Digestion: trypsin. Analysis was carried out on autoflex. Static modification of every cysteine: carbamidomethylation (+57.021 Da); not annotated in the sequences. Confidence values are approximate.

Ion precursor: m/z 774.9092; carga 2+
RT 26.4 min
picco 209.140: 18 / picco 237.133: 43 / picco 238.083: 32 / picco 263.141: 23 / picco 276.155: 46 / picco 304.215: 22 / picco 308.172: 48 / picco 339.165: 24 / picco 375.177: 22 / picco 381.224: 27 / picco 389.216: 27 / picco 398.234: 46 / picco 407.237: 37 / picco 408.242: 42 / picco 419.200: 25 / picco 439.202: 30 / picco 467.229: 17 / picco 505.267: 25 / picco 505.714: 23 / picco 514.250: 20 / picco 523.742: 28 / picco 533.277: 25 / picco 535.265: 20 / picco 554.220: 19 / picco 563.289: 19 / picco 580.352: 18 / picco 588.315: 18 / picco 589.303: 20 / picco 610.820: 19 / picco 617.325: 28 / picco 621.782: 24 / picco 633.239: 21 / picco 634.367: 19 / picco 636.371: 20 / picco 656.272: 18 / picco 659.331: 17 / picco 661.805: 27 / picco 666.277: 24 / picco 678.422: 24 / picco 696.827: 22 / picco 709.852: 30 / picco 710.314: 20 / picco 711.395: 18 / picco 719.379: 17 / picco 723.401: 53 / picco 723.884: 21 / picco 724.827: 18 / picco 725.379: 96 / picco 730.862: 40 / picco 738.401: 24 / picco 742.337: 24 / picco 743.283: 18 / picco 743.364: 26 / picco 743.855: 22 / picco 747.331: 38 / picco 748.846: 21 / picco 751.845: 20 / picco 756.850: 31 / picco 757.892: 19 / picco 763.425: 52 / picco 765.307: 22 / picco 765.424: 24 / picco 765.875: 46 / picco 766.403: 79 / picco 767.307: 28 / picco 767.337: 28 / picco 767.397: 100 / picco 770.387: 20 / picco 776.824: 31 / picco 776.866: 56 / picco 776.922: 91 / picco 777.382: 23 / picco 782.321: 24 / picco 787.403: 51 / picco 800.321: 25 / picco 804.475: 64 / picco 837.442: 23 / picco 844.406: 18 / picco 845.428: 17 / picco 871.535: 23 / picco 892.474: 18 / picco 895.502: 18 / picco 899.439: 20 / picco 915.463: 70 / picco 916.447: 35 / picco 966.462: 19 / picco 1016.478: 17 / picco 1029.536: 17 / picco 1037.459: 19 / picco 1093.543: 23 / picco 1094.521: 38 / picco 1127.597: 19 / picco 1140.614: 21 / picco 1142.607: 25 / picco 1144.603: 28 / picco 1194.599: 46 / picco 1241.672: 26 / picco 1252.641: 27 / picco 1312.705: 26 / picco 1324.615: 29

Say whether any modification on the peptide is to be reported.
No reportable modification.

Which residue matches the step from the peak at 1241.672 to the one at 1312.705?
The gap is 71.033, which matches alanine (A), residue mass 71.037.

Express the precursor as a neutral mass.
Using (m/z − 1.00728) × 2, the mass is 1547.804 Da.

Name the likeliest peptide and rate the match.
  VHAVNLQQAGLADGR: 99%

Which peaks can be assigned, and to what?
209.14 -> a2 | 237.13 -> b2 | 308.17 -> b3 | 407.24 -> b4 | 563.29 -> y11-NH3++ | 588.32 -> y6 | 634.37 -> b6 | 725.38 -> y14++ | 766.40 -> precursor-NH3++ | 770.39 -> y8-NH3 | 787.40 -> y8 | 915.46 -> y9 | 1142.61 -> y11 | 1241.67 -> y12 | 1312.71 -> y13

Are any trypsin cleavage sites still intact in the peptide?
None present.

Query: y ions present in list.
y6, y8, y9, y11, y12, y13 and y14.

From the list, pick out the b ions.
b2, b3, b4 and b6.

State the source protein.
Thrombospondin-3 (THBS3, P49746), residues 107 to 121.